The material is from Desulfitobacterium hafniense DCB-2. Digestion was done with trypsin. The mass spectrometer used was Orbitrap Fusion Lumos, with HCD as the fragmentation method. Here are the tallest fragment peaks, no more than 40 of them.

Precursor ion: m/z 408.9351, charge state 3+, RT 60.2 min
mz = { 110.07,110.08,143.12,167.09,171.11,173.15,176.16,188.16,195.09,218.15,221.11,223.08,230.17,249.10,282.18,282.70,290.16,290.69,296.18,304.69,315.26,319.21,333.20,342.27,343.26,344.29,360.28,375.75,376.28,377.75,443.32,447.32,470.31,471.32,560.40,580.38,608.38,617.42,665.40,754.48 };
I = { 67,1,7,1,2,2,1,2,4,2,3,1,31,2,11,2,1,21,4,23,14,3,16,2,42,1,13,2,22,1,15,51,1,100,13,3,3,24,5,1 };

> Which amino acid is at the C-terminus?
Lysine, written K.

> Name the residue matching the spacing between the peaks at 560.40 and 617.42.
Delta = 57.02; match: glycine (G) (residue mass 57.02).

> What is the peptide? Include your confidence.
[TMT6plex]-LQHGLAK[TMT6plex] (prob. 0.99)

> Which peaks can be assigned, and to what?
471.32 b2 | 110.07 imm H | 447.32 y2 | 343.26 b1 | 230.17 whole tag | 617.42 y4 | 304.69 b3^2+ | 376.28 y1 | 333.20 b4^2+ | 443.32 a2 | 315.26 a1 | 560.40 y3 | 143.12 internal GL-CO | 665.40 b4 | 296.18 b3-NH3^2+ | 195.09 internal HG | 580.38 a3 | 608.38 b3 | 171.11 internal GL | 377.75 y5^2+ | 167.09 internal HG-CO | 754.48 y5